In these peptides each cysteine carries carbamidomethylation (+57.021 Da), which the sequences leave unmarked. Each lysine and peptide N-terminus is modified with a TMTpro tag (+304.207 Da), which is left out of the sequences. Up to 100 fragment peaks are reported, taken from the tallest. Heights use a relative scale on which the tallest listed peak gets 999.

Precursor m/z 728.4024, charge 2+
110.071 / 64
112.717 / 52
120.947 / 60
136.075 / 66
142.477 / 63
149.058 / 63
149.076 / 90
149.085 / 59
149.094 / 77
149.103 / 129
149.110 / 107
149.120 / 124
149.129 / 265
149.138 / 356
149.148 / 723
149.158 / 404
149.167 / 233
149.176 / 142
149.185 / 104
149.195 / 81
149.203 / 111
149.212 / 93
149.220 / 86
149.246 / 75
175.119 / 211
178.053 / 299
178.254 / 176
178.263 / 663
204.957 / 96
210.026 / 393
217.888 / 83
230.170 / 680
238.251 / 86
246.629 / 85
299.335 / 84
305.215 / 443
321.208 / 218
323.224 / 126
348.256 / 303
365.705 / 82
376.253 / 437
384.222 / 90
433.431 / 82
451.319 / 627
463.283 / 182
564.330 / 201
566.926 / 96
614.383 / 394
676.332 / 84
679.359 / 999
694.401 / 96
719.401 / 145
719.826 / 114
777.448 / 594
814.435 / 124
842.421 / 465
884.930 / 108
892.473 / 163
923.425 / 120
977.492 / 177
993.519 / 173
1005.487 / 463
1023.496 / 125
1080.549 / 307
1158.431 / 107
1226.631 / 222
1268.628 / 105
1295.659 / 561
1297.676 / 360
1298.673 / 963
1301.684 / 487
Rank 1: ASTDYYK
Certainty: high
Mods: only the fixed ones
Formula: C54[13C]14H104N10[15N]4O20
Mass error: +0.0 ppm
Intensity explained: 36%
Bonds covered: 6 of 6
Protein's organism: Mus musculus
Precursor neutral mass: 1454.790 Da
Order not fixed by the main ion series: none
Fragment matches: immonium Y at 136.075, whole tag at 305.215, a1 at 348.256, b1 at 376.253, y1 at 451.319, b2 at 463.283, b3 at 564.330, y2 at 614.383, b4 at 679.359, prec-H2O²⁺ at 719.401, y3 at 777.448, b5 at 842.421, y4 at 892.473, a6 at 977.492, y5 at 993.519, b6 at 1005.487, y6 at 1080.549

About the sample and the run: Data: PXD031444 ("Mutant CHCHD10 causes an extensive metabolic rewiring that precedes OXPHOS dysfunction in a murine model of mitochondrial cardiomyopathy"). The sample material stems from Mus musculus. Experimental condition: material: heart. The peptides result from digestion with trypsin. Spectra from Orbitrap Fusion Lumos, fragmentation method HCD.